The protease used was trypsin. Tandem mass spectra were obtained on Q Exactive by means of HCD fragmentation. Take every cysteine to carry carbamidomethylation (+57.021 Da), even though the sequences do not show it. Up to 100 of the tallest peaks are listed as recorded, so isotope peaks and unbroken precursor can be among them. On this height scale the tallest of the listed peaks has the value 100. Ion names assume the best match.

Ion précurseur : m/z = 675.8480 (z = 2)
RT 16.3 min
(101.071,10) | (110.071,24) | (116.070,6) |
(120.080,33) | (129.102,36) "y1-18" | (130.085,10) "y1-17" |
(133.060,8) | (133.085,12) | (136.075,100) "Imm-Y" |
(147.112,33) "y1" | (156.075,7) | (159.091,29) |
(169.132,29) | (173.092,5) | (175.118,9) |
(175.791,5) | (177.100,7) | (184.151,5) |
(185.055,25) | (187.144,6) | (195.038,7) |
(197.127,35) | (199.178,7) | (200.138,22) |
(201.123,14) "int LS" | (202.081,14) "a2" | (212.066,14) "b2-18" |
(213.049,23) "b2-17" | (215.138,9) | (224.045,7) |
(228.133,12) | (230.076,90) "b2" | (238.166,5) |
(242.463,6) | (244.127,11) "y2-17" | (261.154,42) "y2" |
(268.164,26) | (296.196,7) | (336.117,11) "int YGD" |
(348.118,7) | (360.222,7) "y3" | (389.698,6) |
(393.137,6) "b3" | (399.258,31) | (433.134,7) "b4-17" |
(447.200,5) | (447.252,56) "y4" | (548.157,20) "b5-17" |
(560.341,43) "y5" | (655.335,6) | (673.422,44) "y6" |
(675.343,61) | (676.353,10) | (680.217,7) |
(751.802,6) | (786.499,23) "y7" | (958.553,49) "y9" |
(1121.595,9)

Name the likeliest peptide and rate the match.
DNYGDIILSVNK
Est. probability: 0.99

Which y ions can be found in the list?
y1, y2, y3, y4, y5, y6, y7 and y9.